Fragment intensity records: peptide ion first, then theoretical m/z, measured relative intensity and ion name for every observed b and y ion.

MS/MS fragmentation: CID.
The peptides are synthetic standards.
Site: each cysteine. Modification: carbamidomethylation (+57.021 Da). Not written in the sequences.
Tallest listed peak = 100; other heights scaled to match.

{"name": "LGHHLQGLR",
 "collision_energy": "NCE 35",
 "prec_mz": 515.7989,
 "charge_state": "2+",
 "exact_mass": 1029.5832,
 "ms2": [[175.119,8,"y1+"],[223.119,4,"b4++"],[288.203,3,"y2+"],[308.172,16,"b3+"],[343.690,4,"b6++"],[345.224,12,"y3+"],[362.217,17,"y6++"],[372.201,2,"b7++"],[428.743,3,"b8++"],[430.746,100,"y7++"],[445.231,10,"b4+"],[459.257,16,"y8++"],[473.283,19,"y4+"],[558.315,9,"b5+"],[586.367,29,"y5+"],[686.373,7,"b6+"],[723.426,60,"y6+"],[743.395,2,"b7+"],[856.479,8,"b8+"],[860.485,2,"y7+"]]}

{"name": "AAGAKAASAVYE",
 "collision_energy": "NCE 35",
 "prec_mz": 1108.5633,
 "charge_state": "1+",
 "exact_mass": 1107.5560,
 "ms2": [[399.235,7,"b5+"],[470.272,10,"b6+"],[541.309,14,"b7+"],[628.341,11,"b8+"],[699.378,29,"b9+"],[798.447,100,"b10+"],[838.430,5,"y8+"],[909.468,2,"y9+"],[961.510,78,"b11+"],[966.489,8,"y10+"],[1037.526,2,"y11+"]]}

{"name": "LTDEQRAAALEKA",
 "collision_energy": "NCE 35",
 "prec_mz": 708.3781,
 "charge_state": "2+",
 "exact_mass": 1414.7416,
 "ms2": [[218.150,11,"y2+"],[330.166,1,"b3+"],[337.198,1,"y7++"],[347.193,11,"y3+"],[415.248,3,"y8++"],[443.225,5,"b8++"],[460.277,8,"y4+"],[478.743,11,"b9++"],[531.314,16,"y5+"],[535.285,9,"b10++"],[543.799,27,"y10++"],[587.267,3,"b5+"],[599.807,15,"b11++"],[601.312,11,"y11++"],[602.351,18,"y6+"],[651.836,9,"y12++"],[663.854,50,"b12++"],[673.388,34,"y7+"],[743.368,9,"b6+"],[814.405,8,"b7+"],[829.489,5,"y8+"],[885.442,27,"b8+"],[956.480,38,"b9+"],[957.548,23,"y9+"],[1069.564,68,"b10+"],[1086.590,4,"y10+"],[1198.606,100,"b11+"],[1201.617,4,"y11+"]]}

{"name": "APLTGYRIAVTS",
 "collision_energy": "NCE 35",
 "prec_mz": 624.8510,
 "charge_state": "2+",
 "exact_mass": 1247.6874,
 "ms2": [[207.098,20,"y2+"],[282.181,8,"b3+"],[306.166,7,"y3+"],[377.203,7,"y4+"],[380.211,2,"b7++"],[383.229,11,"b4+"],[436.753,11,"b8++"],[440.250,7,"b5+"],[472.272,35,"b9++"],[484.264,2,"y9++"],[490.287,9,"y5+"],[521.806,79,"b10++"],[540.806,5,"y10++"],[572.330,70,"b11++"],[589.332,40,"y11++"],[603.314,14,"b6+"],[646.388,12,"y6+"],[759.415,17,"b7+"],[809.452,18,"y7+"],[866.473,55,"y8+"],[872.499,23,"b8+"],[943.536,60,"b9+"],[967.521,55,"y9+"],[1042.604,100,"b10+"],[1080.605,20,"y10+"],[1143.652,2,"b11+"]]}

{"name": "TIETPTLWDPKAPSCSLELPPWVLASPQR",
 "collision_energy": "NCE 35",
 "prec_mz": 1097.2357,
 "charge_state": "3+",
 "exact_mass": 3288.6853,
 "ms2": [[400.230,2,"y3+"],[445.229,2,"b4+"],[487.262,4,"y4+"],[527.296,2,"y9++"],[558.299,4,"y5+"],[575.822,40,"y10++"],[632.364,2,"y11++"],[671.383,8,"y6+"],[756.414,3,"b7+"],[770.452,6,"y7+"],[849.414,2,"b15++"],[892.930,2,"b16++"],[920.475,1,"y16++"],[942.493,5,"b8+"],[949.472,10,"b17++"],[956.531,5,"y8+"],[969.001,5,"y17++"],[1004.520,8,"y18++"],[1013.993,7,"b18++"],[1053.584,13,"y9+"],[1057.520,13,"b9+"],[1068.567,4,"y19++"],[1070.535,70,"b19++"],[1117.094,37,"y20++"],[1119.062,3,"b20++"],[1150.637,100,"y10+"],[1174.607,10,"y21++"],[1260.628,2,"b22++"],[1263.721,12,"y11+"],[1267.647,14,"y22++"],[1282.668,2,"b11+"],[1310.162,2,"b23++"],[1324.189,2,"y23++"],[1353.705,4,"b12+"],[1366.704,4,"b24++"],[1374.713,1,"y24++"],[1392.763,8,"y12+"],[1402.222,3,"b25++"],[1423.239,25,"y25++"],[1445.738,4,"b26++"],[1450.758,1,"b13+"],[1473.763,6,"y26++"],[1537.790,3,"b14+"],[1558.294,1,"b28++"]]}

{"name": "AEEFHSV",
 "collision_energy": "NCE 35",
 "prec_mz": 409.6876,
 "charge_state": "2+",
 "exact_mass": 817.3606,
 "ms2": [[201.087,49,"b2+"],[205.118,2,"y2+"],[330.130,7,"b3+"],[342.177,7,"y3+"],[351.148,3,"b6++"],[374.169,6,"y6++"],[477.198,2,"b4+"],[489.246,19,"y4+"],[614.257,2,"b5+"],[618.288,100,"y5+"],[701.289,2,"b6+"],[747.331,3,"y6+"]]}

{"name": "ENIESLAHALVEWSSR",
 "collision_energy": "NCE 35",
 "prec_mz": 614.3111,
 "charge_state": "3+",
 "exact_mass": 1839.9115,
 "ms2": [[244.093,8,"b2+"],[262.151,13,"y2+"],[268.135,4,"y4++"],[332.656,6,"y5++"],[349.183,32,"y3+"],[357.177,6,"b3+"],[382.190,15,"y6++"],[438.732,4,"y7++"],[447.719,1,"b8++"],[474.251,15,"y8++"],[483.238,7,"b9++"],[486.219,5,"b4+"],[535.262,76,"y4+"],[539.780,18,"b10++"],[542.780,16,"y9++"],[573.251,5,"b5+"],[578.299,48,"y10++"],[589.314,13,"b11++"],[634.841,25,"y11++"],[653.836,13,"b12++"],[664.305,88,"y5+"],[678.357,86,"y12++"],[686.336,3,"b6+"],[742.878,100,"y13++"],[746.875,5,"b13++"],[757.373,4,"b7+"],[763.373,70,"y6+"],[790.391,9,"b14++"],[799.420,48,"y14++"],[833.907,2,"b15++"],[856.442,5,"y15++"],[876.457,8,"y7+"],[947.495,42,"y8+"],[965.469,3,"b9+"],[1078.553,5,"b10+"],[1177.621,2,"b11+"]]}

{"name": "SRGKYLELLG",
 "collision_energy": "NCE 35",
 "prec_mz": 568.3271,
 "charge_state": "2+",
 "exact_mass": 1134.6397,
 "ms2": [[189.123,3,"y2+"],[244.140,3,"b2+"],[296.664,1,"b5++"],[302.207,2,"y3+"],[353.206,8,"b6++"],[418.250,6,"y7++"],[429.257,9,"b4+"],[431.250,2,"y4+"],[446.761,1,"y8++"],[474.269,65,"b8++"],[524.811,2,"y9++"],[530.811,100,"b9++"],[544.334,2,"y5+"],[592.320,5,"b5+"],[705.404,17,"b6+"],[834.447,16,"b7+"],[835.492,5,"y7+"],[892.514,1,"y8+"],[947.531,12,"b8+"]]}